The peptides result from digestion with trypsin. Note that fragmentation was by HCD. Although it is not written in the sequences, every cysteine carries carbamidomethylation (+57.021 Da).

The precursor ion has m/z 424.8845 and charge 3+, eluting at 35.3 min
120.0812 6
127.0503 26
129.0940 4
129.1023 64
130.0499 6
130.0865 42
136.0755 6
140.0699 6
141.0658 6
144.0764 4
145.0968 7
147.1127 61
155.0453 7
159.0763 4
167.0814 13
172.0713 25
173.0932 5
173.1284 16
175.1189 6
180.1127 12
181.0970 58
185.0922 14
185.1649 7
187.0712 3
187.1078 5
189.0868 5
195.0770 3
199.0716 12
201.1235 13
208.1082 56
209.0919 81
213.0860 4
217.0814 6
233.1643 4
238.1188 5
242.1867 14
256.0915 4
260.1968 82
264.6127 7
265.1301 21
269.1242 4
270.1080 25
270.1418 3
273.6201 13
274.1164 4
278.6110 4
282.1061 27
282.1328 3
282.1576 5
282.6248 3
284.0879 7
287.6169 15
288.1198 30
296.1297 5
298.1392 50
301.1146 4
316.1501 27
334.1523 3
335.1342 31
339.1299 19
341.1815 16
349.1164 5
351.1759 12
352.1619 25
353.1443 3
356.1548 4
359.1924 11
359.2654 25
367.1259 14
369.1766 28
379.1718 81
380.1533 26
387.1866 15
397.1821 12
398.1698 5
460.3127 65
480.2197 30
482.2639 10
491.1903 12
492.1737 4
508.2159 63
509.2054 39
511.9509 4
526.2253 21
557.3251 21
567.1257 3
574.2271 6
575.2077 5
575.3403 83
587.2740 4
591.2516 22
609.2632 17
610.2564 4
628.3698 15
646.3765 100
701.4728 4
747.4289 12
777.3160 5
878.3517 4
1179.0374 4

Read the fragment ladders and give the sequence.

The precursor appears at m/z 424.8845 with charge 3+; its neutral mass is 1271.632 Da.

y ladder from the C-terminus, baseline water + proton = 19.018:
y1 147.1127: +128.0949 = K
y2 260.1968: +113.0841 = L/I
y3 359.2654: +99.0686 = V
y4 460.3127: +101.0473 = T
y5 575.3403: +115.0276 = D
y6 646.3765: +71.0362 = A
y7 747.4289: +101.0524 = T
Difference between MH+ and the last y ion: 525.21 = residues left unassigned

Beginning at a proton (1.007), read the b ions from the N-terminus:
b(n) 397.1821: +396.1748 = residues left unassigned
b(n) 526.2253: +129.0432 = E

From these steps alone: (396.1748 Da)ETADTVLK. L = Leu or Ile.

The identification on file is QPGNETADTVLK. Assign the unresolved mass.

396.1748 Da is QPGN, whose residues add up to 396.176.
The whole peptide comes to 1271.636 Da, against 1271.632 measured.

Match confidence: 0.99
Marked peaks: 129.1023 -> y1-H2O+, 130.0865 -> y1-NH3+, 144.0764 -> GN-CO internal, 145.0968 -> TA-CO internal, 147.1127 -> y1+, 159.0763 -> AD-CO internal, 172.0713 -> GN internal, 173.0932 -> TA internal, 173.1284 -> TV-CO internal, 187.0712 -> AD internal, 189.0868 -> DT-CO internal, 199.0716 -> DT-H2O internal, 201.1235 -> TV internal, 208.1082 -> b2-H2O+, 209.0919 -> b2-NH3+, 217.0814 -> DT internal, 242.1867 -> y2-H2O+, 260.1968 -> y2+, 265.1301 -> b3-H2O+, 269.1242 -> PGN internal, 270.1080 -> TAD-H2O internal, 288.1198 -> TAD internal, 298.1392 -> DTV-H2O internal, 301.1146 -> GNE internal, 316.1501 -> DTV internal, 359.2654 -> y3+, 379.1718 -> b4-H2O+, 380.1533 -> b4-NH3+, 387.1866 -> ADTV internal, 397.1821 -> b4+, 398.1698 -> PGNE internal, 460.3127 -> y4+, 508.2159 -> b5-H2O+, 526.2253 -> b5+, 557.3251 -> y5-H2O+, 575.3403 -> y5+, 609.2632 -> b6-H2O+, 628.3698 -> y6-H2O+, 646.3765 -> y6+, 747.4289 -> y7+